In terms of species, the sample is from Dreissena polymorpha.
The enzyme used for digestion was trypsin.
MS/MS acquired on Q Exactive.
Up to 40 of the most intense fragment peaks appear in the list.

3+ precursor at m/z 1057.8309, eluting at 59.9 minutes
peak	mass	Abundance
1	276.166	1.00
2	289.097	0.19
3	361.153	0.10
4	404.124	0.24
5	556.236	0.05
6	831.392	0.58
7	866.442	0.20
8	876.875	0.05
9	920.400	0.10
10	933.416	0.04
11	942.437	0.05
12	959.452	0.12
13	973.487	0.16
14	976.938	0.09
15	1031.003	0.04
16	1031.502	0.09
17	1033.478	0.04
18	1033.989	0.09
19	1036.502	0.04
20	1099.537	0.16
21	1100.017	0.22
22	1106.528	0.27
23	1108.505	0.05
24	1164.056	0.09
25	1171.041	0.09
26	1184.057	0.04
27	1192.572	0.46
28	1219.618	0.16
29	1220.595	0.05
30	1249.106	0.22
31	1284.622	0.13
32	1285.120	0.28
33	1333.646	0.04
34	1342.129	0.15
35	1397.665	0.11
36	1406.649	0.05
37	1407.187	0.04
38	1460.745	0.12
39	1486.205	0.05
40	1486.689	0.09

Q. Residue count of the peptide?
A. Residue count: 27.

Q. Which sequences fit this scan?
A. SLC[+57.0215]QDALGEHDVDRDQLLFQPQNTDTR
Certainty: 0.99

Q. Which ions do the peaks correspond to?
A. 276.166 y2 +TR | 831.392 y7 | 959.452 y8 +Q | 1106.528 y9 +F | 1219.618 y10 +L | 1460.745 y12 +QL | 866.442 y14^2+ +RD | 973.487 y16^2+ +VD | 1031.003 y17^2+ +D | 1099.537 y18^2+ +H | 1164.056 y19^2+ +E | 1192.572 y20^2+ +G | 1249.106 y21^2+ +L | 1284.622 y22^2+ +A | 1342.129 y23^2+ +D | 361.153 b3 +SLC[+57.0215] | 556.236 b10^2+ | 920.400 b16^2+ | 976.938 b17^2+ +L | 1033.478 b18^2+ +L | 1171.041 b20^2+ +FQ | 942.437 y8-17 | 1184.057 y20-17^2+ | 1397.665 y24-17^2+ | 289.097 internal C[+57.0215]Q | 404.124 internal C[+57.0215]QD | 1031.502 y17^2+ isotope | 1033.989 b18^2+ isotope | 1285.120 y22^2+ isotope

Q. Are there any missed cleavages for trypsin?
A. 1 skipped, after R14.